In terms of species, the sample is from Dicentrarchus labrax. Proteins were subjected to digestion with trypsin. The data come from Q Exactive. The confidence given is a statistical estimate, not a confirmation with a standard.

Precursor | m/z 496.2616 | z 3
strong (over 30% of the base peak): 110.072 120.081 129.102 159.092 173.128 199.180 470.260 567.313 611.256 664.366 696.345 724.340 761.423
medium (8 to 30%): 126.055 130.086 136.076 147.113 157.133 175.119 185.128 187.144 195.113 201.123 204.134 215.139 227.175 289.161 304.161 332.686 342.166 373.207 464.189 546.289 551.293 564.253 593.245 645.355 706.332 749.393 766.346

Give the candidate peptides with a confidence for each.
#1 HGPN[+0.9840]GFIVPPPPEK	0.90

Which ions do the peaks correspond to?
110.072: H immonium, 120.081: F immonium, 129.102: y1-H2O, 130.086: y1-NH3, 147.113: y1, 195.113: int. PP, 332.686: y6++, 373.207: y3, 464.189: b5, 470.260: y4, 567.313: y5, 593.245: b6-H2O, 611.256: b6, 664.366: y6, 696.345: a7, 706.332: b7-H2O, 724.340: b7

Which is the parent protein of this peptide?
Sorting nexin-1 (snx1a, A0A8C4IS51), residues 479 to 492.

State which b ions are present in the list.
b5, b6 and b7.

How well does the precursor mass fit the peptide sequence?
From the calculated m/z, 496.2611, an error of +0.9 ppm follows.

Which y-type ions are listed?
y1, y3, y4, y5 and y6.